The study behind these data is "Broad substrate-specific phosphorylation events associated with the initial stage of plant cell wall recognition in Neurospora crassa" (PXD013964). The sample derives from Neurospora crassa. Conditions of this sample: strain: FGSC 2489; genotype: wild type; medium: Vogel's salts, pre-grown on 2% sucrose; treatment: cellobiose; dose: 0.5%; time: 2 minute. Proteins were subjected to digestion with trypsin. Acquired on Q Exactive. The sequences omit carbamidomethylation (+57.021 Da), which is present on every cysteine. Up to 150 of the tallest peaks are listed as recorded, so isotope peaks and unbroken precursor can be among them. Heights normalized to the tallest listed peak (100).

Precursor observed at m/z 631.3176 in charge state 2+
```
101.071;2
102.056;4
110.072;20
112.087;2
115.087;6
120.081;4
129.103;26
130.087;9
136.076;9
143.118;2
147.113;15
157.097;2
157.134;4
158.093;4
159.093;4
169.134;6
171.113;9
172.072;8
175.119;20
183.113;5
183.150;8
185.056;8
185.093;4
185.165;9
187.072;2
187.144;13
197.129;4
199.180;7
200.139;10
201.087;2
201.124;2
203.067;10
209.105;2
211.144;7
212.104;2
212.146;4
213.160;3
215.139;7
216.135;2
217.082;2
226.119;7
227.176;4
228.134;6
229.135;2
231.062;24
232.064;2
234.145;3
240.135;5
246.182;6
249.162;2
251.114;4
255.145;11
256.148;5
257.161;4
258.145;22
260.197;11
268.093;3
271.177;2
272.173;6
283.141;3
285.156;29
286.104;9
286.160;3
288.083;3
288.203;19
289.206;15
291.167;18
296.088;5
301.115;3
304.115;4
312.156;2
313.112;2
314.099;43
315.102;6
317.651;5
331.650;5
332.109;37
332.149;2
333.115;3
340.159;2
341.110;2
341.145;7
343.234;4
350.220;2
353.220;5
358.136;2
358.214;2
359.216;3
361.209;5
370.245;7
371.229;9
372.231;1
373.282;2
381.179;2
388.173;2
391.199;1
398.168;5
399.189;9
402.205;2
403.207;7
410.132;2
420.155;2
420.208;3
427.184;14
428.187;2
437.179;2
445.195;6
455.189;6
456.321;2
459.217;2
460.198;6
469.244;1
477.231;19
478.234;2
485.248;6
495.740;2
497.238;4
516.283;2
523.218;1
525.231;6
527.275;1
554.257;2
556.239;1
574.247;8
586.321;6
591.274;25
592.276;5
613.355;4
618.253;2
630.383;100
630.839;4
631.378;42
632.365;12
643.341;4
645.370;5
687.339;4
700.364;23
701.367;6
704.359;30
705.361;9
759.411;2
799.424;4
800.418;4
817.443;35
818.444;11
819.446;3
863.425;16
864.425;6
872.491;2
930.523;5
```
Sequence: DDTIILNGEGSK
Match probability: 0.99
Modified residues: none | Chemical formula: C52H88N14O22 | Theoretical neutral mass: 1260.6198 Da | Mass error: +0.7 ppm | Neutral mass: 1260.621 Da
Annotation: 102.056 is immonium E; 129.103 is y1-H2O; 130.087 is y1-NH3; 147.113 is y1; 203.067 is a2; 216.135 is y2-H2O; 231.062 is b2; 232.064 is b2 isotope; 234.145 is y2; 285.156 is internal LNG; 286.160 is internal LNG isotope; 291.167 is y3; 301.115 is internal NGE; 304.115 is a3; 314.099 is b3-H2O; 315.102 is b3-H2O isotope; 332.109 is b3; 333.115 is b3 isotope; 358.136 is internal NGEG; 420.208 is y4; 427.184 is b4-H2O; 428.187 is b4-H2O isotope; 445.195 is b4; 459.217 is y5-H2O; 477.231 is y5; 478.234 is y5 isotope; 574.247 is y6-NH3; 591.274 is y6; 592.276 is y6 isotope; 704.359 is y7; 705.361 is y7 isotope; 817.443 is y8; 818.444 is y8 isotope; 819.446 is y8 2nd isotope; 930.523 is y9